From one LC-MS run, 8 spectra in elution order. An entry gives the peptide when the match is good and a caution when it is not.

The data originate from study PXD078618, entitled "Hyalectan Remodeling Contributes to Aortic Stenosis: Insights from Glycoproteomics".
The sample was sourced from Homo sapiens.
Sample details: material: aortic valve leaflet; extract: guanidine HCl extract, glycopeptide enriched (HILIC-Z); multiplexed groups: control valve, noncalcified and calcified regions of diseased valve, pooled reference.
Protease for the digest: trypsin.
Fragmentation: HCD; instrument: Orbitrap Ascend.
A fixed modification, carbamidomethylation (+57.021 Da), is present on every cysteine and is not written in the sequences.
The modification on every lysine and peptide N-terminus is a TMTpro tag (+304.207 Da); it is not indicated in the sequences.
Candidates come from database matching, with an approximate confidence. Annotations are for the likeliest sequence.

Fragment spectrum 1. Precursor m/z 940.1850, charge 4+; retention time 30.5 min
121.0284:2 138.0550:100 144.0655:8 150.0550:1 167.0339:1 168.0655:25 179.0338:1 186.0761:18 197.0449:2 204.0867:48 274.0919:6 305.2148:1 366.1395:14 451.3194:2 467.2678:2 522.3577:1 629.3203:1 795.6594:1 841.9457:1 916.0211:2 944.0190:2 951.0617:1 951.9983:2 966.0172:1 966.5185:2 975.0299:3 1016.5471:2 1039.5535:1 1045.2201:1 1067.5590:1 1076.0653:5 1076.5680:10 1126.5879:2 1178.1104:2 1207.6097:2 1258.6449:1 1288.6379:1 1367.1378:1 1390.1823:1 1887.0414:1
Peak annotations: 138.0550 = HexNAc fragment oxonium, 144.0655 = HexNAc fragment oxonium, 168.0655 = HexNAc-2H2O oxonium, 186.0761 = HexNAc-H2O oxonium, 204.0867 = HexNAc oxonium, 305.2148 = tag ion, 366.1395 = HexHexNAc oxonium, 451.3194 = y1, 522.3577 = y2, 1039.5535 = y7, 1076.0653 = Y1++, 1076.5680 = Y1++ M+1, 1126.5879 = y8, 1258.6449 = Y3++
Call: LSDTTSQSNSTAK plus an N-glycan near 1810 Da; its composition is open
Probability: 90%
Other candidates: n/a

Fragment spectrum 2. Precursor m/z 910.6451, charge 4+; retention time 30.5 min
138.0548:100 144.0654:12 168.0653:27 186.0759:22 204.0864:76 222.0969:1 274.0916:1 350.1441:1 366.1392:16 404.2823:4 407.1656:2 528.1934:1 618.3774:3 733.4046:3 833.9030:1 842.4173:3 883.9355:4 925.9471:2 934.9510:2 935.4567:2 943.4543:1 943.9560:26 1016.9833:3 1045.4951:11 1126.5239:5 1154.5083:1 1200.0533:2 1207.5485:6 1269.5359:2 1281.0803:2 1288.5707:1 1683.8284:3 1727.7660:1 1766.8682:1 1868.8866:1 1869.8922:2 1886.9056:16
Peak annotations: 138.0548 = HexNAc fragment oxonium, 144.0654 = HexNAc fragment oxonium, 168.0653 = HexNAc-2H2O oxonium, 186.0759 = HexNAc-H2O oxonium, 204.0864 = HexNAc oxonium, 366.1392 = HexHexNAc oxonium, 404.2823 = b1, 528.1934 = Hex2HexNAc oxonium, 618.3774 = b3, 733.4046 = b4, 842.4173 = Y0++, 943.9560 = Y1++, 1016.9833 = Y1+Fuc++, 1045.4951 = Y2++, 1126.5239 = Y3++, 1207.5485 = Y4++, 1288.5707 = Y5++, 1683.8284 = Y0, 1886.9056 = Y1
Call: VVDDVSNQTSCR carrying about 1956 Da of N-glycan of unsettled composition
Probability: 90%
Other candidates: n/a

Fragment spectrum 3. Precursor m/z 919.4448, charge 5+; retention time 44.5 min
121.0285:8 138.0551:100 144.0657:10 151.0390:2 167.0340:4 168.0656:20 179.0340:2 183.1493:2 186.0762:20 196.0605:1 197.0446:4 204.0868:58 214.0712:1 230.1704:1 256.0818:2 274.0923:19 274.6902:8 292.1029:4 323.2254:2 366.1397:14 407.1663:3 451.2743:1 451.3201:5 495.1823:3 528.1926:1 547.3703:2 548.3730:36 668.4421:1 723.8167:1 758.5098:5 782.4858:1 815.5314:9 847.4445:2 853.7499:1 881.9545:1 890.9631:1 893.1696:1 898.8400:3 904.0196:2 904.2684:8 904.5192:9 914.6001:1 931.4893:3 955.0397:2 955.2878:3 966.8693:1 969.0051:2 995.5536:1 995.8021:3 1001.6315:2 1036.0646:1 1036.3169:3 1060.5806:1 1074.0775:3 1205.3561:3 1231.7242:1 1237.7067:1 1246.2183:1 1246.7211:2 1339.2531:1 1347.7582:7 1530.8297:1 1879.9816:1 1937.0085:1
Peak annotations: 138.0551 = HexNAc fragment oxonium, 144.0657 = HexNAc fragment oxonium, 168.0656 = HexNAc-2H2O oxonium, 186.0762 = HexNAc-H2O oxonium, 204.0868 = HexNAc oxonium, 274.6902 = y2++, 366.1397 = HexHexNAc oxonium, 451.2743 = b5-H2O++, 451.3201 = y1, 528.1926 = Hex2HexNAc oxonium, 548.3730 = y2, 668.4421 = b3, 758.5098 = y4, 782.4858 = b4, 815.5314 = y5, 898.8400 = Y1+++, 914.6001 = y6, 1001.6315 = y7, 1231.7242 = y9, 1246.2183 = Y0++, 1246.7211 = Y0++ M+1, 1347.7582 = Y1++
Call: LHINHNNLTESVGPLPK, glycosylated (about 2102 Da of glycan, composition uncertain)
Probability: 90%
Other candidates: n/a

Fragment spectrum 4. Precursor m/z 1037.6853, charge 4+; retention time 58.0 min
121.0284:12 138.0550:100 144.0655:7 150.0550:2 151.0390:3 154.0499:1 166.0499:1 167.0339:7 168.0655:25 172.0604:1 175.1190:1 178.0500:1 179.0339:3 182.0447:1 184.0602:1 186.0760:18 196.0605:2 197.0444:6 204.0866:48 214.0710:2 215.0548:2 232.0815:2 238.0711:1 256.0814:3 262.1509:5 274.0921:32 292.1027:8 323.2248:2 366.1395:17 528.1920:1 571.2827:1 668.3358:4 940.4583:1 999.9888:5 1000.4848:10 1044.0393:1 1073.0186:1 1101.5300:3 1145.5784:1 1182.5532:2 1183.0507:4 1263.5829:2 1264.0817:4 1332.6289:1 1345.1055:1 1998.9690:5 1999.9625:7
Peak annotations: 138.0550 = HexNAc fragment oxonium, 144.0655 = HexNAc fragment oxonium, 168.0655 = HexNAc-2H2O oxonium, 175.1190 = y1, 186.0760 = HexNAc-H2O oxonium, 204.0866 = HexNAc oxonium, 262.1509 = y2, 274.0921 = NeuAc-H2O oxonium, 292.1027 = NeuAc oxonium, 366.1395 = HexHexNAc oxonium, 528.1920 = Hex2HexNAc oxonium, 571.2827 = y5, 668.3358 = y6, 999.9888 = Y1++, 1000.4848 = Y1++ M+1, 1073.0186 = Y1+Fuc++, 1101.5300 = y10, 1182.5532 = Y3++, 1183.0507 = Y3++ M+1, 1263.5829 = Y4++, 1264.0817 = Y4++ M+1, 1998.9690 = Y1, 1999.9625 = Y1 M+1
Call: FEN[+2350.8304]QTGFPPPDSR picked at isotope +1
Probability: 90%
Other candidates: n/a

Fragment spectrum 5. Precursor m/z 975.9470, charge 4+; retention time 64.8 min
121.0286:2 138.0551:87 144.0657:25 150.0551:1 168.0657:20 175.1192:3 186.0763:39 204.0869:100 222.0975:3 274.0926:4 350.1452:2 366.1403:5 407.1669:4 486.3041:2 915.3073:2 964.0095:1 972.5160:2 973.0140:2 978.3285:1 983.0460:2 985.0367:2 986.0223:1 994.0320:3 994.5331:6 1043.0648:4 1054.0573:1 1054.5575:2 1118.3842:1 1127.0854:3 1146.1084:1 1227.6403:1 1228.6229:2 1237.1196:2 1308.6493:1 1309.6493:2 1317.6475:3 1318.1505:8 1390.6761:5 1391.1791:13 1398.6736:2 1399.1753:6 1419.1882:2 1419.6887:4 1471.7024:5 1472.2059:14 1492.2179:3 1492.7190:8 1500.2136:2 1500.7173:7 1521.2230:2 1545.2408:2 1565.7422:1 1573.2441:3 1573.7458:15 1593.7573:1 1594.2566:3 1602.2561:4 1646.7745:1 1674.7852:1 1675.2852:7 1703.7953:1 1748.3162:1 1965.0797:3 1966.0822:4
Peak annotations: no ion series assigned
Call: unknown

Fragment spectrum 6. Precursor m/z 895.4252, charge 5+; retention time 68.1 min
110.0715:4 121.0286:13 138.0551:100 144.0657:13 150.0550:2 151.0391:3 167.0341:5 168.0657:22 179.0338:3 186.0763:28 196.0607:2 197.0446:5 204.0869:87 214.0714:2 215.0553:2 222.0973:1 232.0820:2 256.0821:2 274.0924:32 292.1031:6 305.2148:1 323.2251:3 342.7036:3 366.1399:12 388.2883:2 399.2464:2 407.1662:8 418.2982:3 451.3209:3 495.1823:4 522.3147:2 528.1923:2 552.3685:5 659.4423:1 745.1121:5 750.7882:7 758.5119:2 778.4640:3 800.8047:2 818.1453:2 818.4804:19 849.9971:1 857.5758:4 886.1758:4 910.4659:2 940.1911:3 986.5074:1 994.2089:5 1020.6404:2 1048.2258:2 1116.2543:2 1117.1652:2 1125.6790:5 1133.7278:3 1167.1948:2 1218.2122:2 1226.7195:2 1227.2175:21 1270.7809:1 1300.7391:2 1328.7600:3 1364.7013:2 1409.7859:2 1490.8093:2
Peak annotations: 110.0715 = imm H, 138.0551 = HexNAc fragment oxonium, 144.0657 = HexNAc fragment oxonium, 168.0657 = HexNAc-2H2O oxonium, 186.0763 = HexNAc-H2O oxonium, 204.0869 = HexNAc oxonium, 274.0924 = NeuAc-H2O oxonium, 292.1031 = NeuAc oxonium, 305.2148 = tag ion, 366.1399 = HexHexNAc oxonium, 418.2982 = b1, 451.3209 = y1, 528.1923 = Hex2HexNAc oxonium, 552.3685 = y2, 659.4423 = b3, 750.7882 = Y0+++, 758.5119 = b4, 818.4804 = Y1+++, 849.9971 = b12++, 857.5758 = b5, 886.1758 = Y2+++, 940.1911 = Y3+++, 994.2089 = Y4+++, 1020.6404 = b6, 1048.2258 = Y5+++, 1125.6790 = Y0++, 1133.7278 = b7, 1227.2175 = Y1++, 1270.7809 = b8, 1328.7600 = Y2++, 1409.7859 = Y3++, 1490.8093 = Y4++
Call: LLQVVYLHSNNITK carrying about 2222 Da of N-glycan of unsettled composition, taking the precursor as the M+1 isotope peak
Probability: 90%
Other candidates: n/a

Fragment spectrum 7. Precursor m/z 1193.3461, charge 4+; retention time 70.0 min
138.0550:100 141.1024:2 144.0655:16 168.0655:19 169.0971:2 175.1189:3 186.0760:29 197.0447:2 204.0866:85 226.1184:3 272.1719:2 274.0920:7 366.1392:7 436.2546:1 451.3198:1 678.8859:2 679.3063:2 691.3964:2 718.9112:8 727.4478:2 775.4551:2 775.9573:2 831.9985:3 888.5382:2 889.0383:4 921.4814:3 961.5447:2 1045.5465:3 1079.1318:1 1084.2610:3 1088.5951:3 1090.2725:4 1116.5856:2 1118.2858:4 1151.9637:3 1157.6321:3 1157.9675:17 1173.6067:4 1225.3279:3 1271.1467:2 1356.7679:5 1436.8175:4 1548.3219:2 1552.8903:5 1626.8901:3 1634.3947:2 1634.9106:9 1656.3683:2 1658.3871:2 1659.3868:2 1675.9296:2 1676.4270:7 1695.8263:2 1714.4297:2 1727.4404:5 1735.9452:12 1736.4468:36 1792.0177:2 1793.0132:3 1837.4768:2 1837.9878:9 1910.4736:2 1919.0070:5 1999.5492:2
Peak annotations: 138.0550 = HexNAc fragment oxonium, 141.1024 = PA-CO internal, 144.0655 = HexNAc fragment oxonium, 168.0655 = HexNAc-2H2O oxonium, 169.0971 = PA internal, 175.1189 = y1, 186.0760 = HexNAc-H2O oxonium, 204.0866 = HexNAc oxonium, 366.1392 = HexHexNAc oxonium, 718.9112 = b10++, 775.4551 = b11++, 775.9573 = b11++ M+1, 831.9985 = b12++, 888.5382 = b13++, 889.0383 = b13++ M+1, 921.4814 = y8, 1157.6321 = Y1+++, 1225.3279 = Y2+++, 1436.8175 = b10, 1634.3947 = Y0++, 1735.9452 = Y1++, 1736.4468 = Y1++ M+1, 1837.4768 = Y2++, 1999.5492 = Y4++
Call: LSLHRPALEDLLLGSEANLTCTLTGLR with an N-glycan of about 1502 Da, composition not settled, taking the precursor as the M+1 isotope peak
Probability: 90%
Other candidates: n/a

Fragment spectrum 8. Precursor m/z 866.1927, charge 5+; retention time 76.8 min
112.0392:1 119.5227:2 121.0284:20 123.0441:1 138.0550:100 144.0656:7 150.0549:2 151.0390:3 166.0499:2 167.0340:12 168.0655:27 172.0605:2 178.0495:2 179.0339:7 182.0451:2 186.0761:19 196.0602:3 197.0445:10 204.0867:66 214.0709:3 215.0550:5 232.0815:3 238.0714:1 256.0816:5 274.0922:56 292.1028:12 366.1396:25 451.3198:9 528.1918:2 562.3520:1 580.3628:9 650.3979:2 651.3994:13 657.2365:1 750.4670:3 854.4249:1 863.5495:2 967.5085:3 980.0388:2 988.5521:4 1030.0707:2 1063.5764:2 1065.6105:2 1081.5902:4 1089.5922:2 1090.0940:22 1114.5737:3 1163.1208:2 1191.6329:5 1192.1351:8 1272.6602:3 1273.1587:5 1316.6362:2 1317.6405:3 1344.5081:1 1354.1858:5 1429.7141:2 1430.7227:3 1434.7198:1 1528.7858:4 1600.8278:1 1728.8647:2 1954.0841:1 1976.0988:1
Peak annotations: 138.0550 = HexNAc fragment oxonium, 144.0656 = HexNAc fragment oxonium, 168.0655 = HexNAc-2H2O oxonium, 186.0761 = HexNAc-H2O oxonium, 204.0867 = HexNAc oxonium, 274.0922 = NeuAc-H2O oxonium, 292.1028 = NeuAc oxonium, 366.1396 = HexHexNAc oxonium, 451.3198 = y1, 528.1918 = Hex2HexNAc oxonium, 562.3520 = y2-H2O, 580.3628 = y2, 651.3994 = y3, 657.2365 = HexHexNAcNeuAc oxonium, 750.4670 = y4, 863.5495 = y5, 988.5521 = Y0++, 1065.6105 = y7, 1090.0940 = Y1++, 1163.1208 = Y1+Fuc++, 1191.6329 = Y2++, 1192.1351 = Y2++ M+1, 1272.6602 = Y3++, 1273.1587 = Y3++ M+1, 1434.7198 = Y5++, 1976.0988 = Y0
Call: N[+2350.8304]MTLFSDLVAEK
Probability: 90%
Other candidates: n/a